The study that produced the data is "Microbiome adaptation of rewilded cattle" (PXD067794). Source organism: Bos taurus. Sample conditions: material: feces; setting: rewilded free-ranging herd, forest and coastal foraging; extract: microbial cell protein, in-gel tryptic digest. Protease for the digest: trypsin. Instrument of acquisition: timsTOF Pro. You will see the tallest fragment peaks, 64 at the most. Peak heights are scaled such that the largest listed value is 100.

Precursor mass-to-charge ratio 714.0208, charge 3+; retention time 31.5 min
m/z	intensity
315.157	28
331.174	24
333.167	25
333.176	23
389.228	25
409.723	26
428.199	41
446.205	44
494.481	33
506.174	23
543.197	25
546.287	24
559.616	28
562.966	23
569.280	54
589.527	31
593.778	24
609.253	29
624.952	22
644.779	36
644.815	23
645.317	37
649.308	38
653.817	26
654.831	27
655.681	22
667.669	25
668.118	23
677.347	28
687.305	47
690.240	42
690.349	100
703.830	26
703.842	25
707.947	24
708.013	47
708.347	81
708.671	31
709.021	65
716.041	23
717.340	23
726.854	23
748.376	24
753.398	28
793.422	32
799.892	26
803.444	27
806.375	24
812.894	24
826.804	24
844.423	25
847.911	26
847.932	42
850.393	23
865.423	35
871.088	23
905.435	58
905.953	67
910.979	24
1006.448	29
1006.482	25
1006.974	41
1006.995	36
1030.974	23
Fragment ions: 333.176 [y3] | 690.349 [y7] | 653.817 [y13++] | 847.932 [y16++] | 905.435 [y17++] | 1006.482 [y18++] | 331.174 [b2] | 446.205 [b3] | 644.815 [y13-H2O++] | 645.317 [y13-NH3++] | 428.199 [b3-H2O] | 717.340 [b12-NH3++] | 708.013 [precursor-H2O+++] | 708.347 [precursor-NH3+++]
Call: KW[Oxidation]DPYKQGFGNIATNAEGK (very low)
Neutral mass: 2139.041 Da